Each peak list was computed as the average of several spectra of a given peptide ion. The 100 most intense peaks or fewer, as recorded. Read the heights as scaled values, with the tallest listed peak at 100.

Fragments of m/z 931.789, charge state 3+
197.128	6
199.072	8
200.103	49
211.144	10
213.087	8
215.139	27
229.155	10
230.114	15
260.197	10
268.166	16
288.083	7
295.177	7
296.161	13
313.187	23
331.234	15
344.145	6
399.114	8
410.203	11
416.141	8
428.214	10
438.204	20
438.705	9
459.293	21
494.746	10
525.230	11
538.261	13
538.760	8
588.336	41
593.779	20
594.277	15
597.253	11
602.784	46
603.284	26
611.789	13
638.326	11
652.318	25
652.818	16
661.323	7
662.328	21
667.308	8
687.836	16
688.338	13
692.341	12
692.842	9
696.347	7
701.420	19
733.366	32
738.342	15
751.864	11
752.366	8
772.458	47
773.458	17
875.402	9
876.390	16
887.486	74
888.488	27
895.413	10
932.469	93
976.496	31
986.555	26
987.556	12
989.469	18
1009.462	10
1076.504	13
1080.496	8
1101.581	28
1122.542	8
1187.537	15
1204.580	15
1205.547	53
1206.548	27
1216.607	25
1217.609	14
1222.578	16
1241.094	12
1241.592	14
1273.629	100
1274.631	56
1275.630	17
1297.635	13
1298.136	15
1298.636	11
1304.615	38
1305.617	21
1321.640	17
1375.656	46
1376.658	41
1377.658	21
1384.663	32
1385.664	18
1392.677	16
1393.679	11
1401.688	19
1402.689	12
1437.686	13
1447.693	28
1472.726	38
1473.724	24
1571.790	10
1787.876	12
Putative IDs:
1. QAIDDAAAHLSEVAQGDDVDAIEQAIK - 99%
Mods: none | Formula: C117H189N33O46 | Theoretical neutral mass: 2792.3464 Da
Ions assigned:
b2	200.103
y2	260.197
int(GDD)	288.083
b3-H2O	295.177
b3-NH3	296.161
b3	313.187
y3	331.234
int(IDD)	344.145
b4-H2O	410.203
int(QGDD)	416.141
b4	428.214
b9-H2O++	438.204
b9-H2O++ isotope	438.705
y4	459.293
b10-H2O++	494.746
b5-H2O	525.230
b11-H2O++	538.261
b11-H2O++ isotope	538.760
y5	588.336
b6-NH3	597.253
b12-H2O++	602.784
b12-H2O++ isotope	603.284
b12++	611.789
b13-H2O++	652.318
b13-H2O++ isotope	652.818
b13++	661.323
b7-H2O	667.308
b14-H2O++	687.836
b14-H2O++ isotope	688.338
y13-H2O++	692.341
y13-H2O++ isotope	692.842
y6	701.420
b8-H2O	738.342
b15-H2O++	751.864
b15-H2O++ isotope	752.366
y7	772.458
y7 isotope	773.458
b9-H2O	875.402
b9-NH3	876.390
y8	887.486
y8 isotope	888.488
y9	986.555
y9 isotope	987.556
b10-NH3	989.469
b11-NH3	1076.504
y10	1101.581
b12-NH3	1205.547
b12-NH3 isotope	1206.548
y11	1216.607
y11 isotope	1217.609
b12	1222.578
y24++	1241.094
y24++ isotope	1241.592
y12	1273.629
y12 isotope	1274.631
y12 2nd isotope	1275.630
y25++	1297.635
y25++ isotope	1298.136
y25++ 2nd isotope	1298.636
b13-NH3	1304.615
b13-NH3 isotope	1305.617
b13	1321.640
b14-NH3	1375.656
b14-NH3 isotope	1376.658
b14-NH3 2nd isotope	1377.658
y13-NH3	1384.663
y13-NH3 isotope	1385.664
b14	1392.677
b14 isotope	1393.679
y13	1401.688
y13 isotope	1402.689
y14	1472.726
y14 isotope	1473.724
y15	1571.790
y17	1787.876

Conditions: Organism: Escherichia coli. Precursor fragmentation: HCD.